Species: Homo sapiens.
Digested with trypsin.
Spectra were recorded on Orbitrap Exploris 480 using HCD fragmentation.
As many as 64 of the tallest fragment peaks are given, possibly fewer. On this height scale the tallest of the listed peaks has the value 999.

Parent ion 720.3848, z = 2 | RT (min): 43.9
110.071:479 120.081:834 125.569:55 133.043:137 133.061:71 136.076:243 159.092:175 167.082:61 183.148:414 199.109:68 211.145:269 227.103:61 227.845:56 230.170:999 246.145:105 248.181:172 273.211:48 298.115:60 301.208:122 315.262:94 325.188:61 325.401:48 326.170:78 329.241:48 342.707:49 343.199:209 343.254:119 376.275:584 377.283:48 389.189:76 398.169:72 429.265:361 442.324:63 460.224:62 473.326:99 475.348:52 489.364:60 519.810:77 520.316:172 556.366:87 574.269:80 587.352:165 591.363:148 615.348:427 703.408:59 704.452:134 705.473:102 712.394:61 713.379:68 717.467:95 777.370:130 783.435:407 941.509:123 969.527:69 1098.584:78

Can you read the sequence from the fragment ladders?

Taking the precursor at m/z 720.3848 with its charge of 2+, we get a neutral mass of 1438.755 Da.

y series, read from the C-terminus, starting from water plus a proton (19.018):
y1 133.061: +114.043 = N
y2 246.145: +113.084 = L/I
y3 343.199: +97.054 = P
Beyond the last y ion, up to the whole peptide (MH+): 1096.56 = an unresolved gap

Here is the b series, read from the N-terminus and starting from a proton (1.007):
b1 301.208: +300.201 = A with the terminal +229.16
b2 429.265: +128.057 = Q
b3 615.348: +186.083 = W
b4 712.394: +97.046 = P
b5 783.435: +71.041 = A
b6 969.527: +186.092 = W

Joining the ladders at b 969.527 and y 343.199: 128.04 = Q

Matched peptide: [TMT6plex]-AQWPAWQPLN. Calculated mass: 1438.756 Da. Note that the steps do not separate L from I.

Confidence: very high
Matched peaks:
230.170: cleaved tag
615.348: b3
783.435: b5
429.265: b2
343.199: y3
159.092: Imm-W
587.352: a3
301.208: b1
246.145: y2
326.170: y3-NH3
133.061: y1
969.527: b6
325.188: y3-H2O
712.394: b4
273.211: a1